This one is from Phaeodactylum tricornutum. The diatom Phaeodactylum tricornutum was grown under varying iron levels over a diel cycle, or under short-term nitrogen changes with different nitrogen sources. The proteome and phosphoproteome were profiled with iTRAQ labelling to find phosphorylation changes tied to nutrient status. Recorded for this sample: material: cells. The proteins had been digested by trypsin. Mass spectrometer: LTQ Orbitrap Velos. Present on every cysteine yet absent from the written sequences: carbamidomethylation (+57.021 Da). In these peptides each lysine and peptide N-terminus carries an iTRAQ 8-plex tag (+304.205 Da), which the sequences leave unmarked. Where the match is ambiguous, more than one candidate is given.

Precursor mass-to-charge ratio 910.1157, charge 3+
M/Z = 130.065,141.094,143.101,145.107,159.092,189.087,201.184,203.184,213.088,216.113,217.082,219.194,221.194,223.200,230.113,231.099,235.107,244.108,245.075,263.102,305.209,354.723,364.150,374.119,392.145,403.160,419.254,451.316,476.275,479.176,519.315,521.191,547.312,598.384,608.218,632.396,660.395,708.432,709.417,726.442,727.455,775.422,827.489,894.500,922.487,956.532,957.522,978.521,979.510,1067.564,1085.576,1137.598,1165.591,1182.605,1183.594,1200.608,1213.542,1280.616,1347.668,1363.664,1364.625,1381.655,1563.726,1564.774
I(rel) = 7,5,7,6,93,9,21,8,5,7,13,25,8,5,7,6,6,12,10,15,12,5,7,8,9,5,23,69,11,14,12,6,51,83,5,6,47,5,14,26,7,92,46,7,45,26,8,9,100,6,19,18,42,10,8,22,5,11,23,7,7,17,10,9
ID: NGAIDFGWDTFDEETQFK [very high]
Modifications: only the fixed ones | Elemental formula: C110[13C]14H178N28[15N]2O39 | Precursor error: -0.9 ppm | Share of listed intensity explained: 85% | Bond coverage: 17 of 17 | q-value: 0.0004 | Precursor neutral mass: 2727.325 Da | Stretches of unproven order: none
Identified fragments:
159.092  immonium W
189.087  int. DT-CO
216.113  int. GW-CO
217.082  int. DT
230.113  int. TQ
235.107  int. DF-CO
244.108  int. GW
245.075  int. DE
263.102  int. DF
305.209  tag ion
364.150  int. DTF
374.119  int. DEE
392.145  int. FDE
403.160  int. WDT
419.254  b1
451.316  y1
476.275  b2
479.176  int. DTFD
519.315  a3
547.312  b3
598.384  y2
632.396  a4
660.395  b4
708.432  y3-H2O
709.417  y3-NH3
726.442  y3
775.422  b5
827.489  y4
894.500  a6
922.487  b6
956.532  y5
979.510  b7
1067.564  y6-H2O
1085.576  y6
1137.598  a8
1165.591  b8
1200.608  y7
1280.616  b9
1347.668  y8
1363.664  b10-H2O
1364.625  b10-NH3
1381.655  b10